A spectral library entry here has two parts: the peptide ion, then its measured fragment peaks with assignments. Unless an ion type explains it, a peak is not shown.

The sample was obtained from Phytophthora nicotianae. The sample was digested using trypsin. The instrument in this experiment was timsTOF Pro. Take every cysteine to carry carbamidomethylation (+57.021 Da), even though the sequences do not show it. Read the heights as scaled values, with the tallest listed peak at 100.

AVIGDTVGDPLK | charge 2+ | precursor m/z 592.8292
286.142	2	int(IGD)
357.252	6	y3
369.180	2	int(VGDP)
456.253	3	b5
472.282	1	y4
529.300	14	y5
584.314	2	precursor-NH3 2+
628.367	9	y6
729.415	13	y7
844.452	21	y8
883.460	6	y9-H2O
901.462	98	y9
1014.549	100	y10
Confidence in the match: 99%

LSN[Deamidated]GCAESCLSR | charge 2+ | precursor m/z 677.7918
375.232	3	y3
568.723	2	y10-H2O 2+
668.782	7	precursor-H2O 2+
733.285	5	b7
751.339	21	y6
802.298	2	b8-H2O
822.383	16	y7
980.349	2	b9
982.409	5	y8
1039.430	7	y9
1154.461	24	y10
1354.573	100	precursor
Confidence in the match: 99%